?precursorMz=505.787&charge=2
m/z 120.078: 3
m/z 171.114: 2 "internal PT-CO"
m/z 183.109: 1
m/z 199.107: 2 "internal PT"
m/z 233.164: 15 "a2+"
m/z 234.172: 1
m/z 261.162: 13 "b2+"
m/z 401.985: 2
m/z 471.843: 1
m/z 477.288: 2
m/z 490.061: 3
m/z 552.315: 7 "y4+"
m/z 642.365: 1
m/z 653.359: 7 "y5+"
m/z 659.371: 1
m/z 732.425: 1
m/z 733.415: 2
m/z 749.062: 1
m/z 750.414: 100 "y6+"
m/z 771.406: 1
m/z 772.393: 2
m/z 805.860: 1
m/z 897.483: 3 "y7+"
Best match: LFPTYITR
How sure: confident
PTMs: none; Explained intensity: 85%; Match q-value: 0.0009; Residues whose order the peaks leave open: Y5-R8

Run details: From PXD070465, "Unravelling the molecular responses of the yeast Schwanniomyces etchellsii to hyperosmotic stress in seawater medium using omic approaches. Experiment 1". Sample conditions: organism: Schwanniomyces etchellsii; strain: CECT 11406; material: yeast cells. Digest: trypsin. Instrument: TripleTOF 6600+.